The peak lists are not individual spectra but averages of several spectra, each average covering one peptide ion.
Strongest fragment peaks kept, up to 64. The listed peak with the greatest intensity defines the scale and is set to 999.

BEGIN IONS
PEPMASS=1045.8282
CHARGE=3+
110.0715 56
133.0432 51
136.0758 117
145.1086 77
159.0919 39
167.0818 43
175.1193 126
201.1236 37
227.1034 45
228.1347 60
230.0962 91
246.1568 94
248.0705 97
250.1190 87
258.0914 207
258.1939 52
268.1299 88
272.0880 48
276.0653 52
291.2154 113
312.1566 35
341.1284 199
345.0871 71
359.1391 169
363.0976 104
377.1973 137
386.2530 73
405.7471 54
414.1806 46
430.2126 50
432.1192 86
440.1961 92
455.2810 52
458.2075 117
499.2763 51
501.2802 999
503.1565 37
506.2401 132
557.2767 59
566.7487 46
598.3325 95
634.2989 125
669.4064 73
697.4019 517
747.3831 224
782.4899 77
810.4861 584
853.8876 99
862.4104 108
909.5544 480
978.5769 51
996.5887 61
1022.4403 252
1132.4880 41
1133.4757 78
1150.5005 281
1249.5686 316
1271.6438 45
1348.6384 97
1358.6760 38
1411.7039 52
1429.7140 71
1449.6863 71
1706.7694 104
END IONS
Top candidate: (itraq4)-LQDPVLVSC(cam)DSAPC(cam)TVVQC(cam)DLQEMAR
Match probability: 99%
Mods: an iTRAQ 4-plex tag on the N-terminus, carbamidomethylation on C9, carbamidomethylation on C14 and carbamidomethylation on C19 | Elemental formula: C126[13C]3H215N36[15N]O45S4 | Share of listed intensity explained: 86% | Bond coverage: 23 of 25
Peak identities: 501.2802 (b3) | 810.4861 (b6) | 697.4019 (b5) | 909.5544 (b7) | 1249.5686 (y10) | 1150.5005 (y9) | 1022.4403 (y8) | 747.3831 (y6) | 258.0914 (int. PC(cam)) | 341.1284 (int. PC(cam)T-18) | 359.1391 (int. PC(cam)T) | 377.1973 (y3) | 506.2401 (y4) | 175.1193 (y1) | 634.2989 (y5) | 458.2075 (int. PC(cam)TV) | 862.4104 (y7) | 363.0976 (int. SC(cam)D) | 1706.7694 (y14) | 853.8876 (y14(2+)) | 1348.6384 (y11) | 248.0705 (int. SC(cam)) | 598.3325 (b4) | 246.1568 (y2) | 230.0962 (int. PC(cam)-28) | 1133.4757 (y9-17) | 145.1086 (cleaved tag) | 782.4899 (a6) | 669.4064 (a5) | 386.2530 (b2) | 345.0871 (int. SC(cam)D-18) | 1449.6863 (y12) | 1429.7140 (b12) | 996.5887 (b8) | 228.1347 (int. VQ) | 557.2767 (int. PC(cam)TVV) | 1411.7039 (b12-18) | 276.0653 (int. C(cam)D) | 258.1939 (b1) | 133.0432 (imm C(cam)) | 978.5769 (b8-18) | 566.7487 (y9-18(2+)) | 1271.6438 (b10) | 1132.4880 (y9-18) | 1358.6760 (b11) | 201.1236 (int. TV) | 312.1566 (int. DPV)

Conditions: Material from Plasmodium falciparum was analysed. Peptide fragmentation: HCD.